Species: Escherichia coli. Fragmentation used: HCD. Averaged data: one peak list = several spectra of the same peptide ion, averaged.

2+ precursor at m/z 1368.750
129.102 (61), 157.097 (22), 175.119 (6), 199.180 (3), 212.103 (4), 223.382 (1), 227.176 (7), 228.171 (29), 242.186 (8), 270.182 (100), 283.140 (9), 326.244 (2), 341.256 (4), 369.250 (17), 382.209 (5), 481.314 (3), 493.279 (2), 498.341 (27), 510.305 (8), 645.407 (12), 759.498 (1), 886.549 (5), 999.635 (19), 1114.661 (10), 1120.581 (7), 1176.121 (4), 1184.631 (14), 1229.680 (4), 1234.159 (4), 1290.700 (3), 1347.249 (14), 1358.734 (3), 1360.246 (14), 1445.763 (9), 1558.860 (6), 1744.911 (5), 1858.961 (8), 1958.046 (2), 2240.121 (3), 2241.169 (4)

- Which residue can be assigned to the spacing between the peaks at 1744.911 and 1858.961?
  The observed gap, 114.050, agrees with the residue mass of asparagine (N), 114.043.

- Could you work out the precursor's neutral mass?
  It comes to 2735.485 Da, via (m/z − 1.00728) × 2.

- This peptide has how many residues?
  The peptide has 24 residues.

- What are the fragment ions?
  y1+ +R at 175.119, y4+ +PLL at 498.341, y5+ +F at 645.407, y7+ +QL at 886.549, y8+ +I at 999.635, y9+ +D at 1114.661, y10+ +D at 1229.680, y11+ +E at 1358.734, y12+ +S at 1445.763, y13+ +L at 1558.860, y15+ +GE at 1744.911, y16+ +N at 1858.961, y17+ +V at 1958.046, y20++ +PNA at 1120.581, y21++ +K at 1184.631, y22++ +V at 1234.159, y23++ +I at 1290.700, b1+ +(+43.01)-L at 157.097, b2+ +I at 270.182, b3+ +V at 369.250, y4-NH3+ at 481.314, y21-NH3++ at 1176.121, a1+ at 129.102, a2+ at 242.186, a3+ at 341.256, prec-NH3++ at 1360.246, int LL-CO at 199.180, int PN at 212.103, int LL at 227.176, int VK at 228.171, int PNA at 283.140, int PNAV at 382.209

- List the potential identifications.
  (+43.01)-LIVKPNAVNGELSEDDIQLFPLLR
Probability: 0.99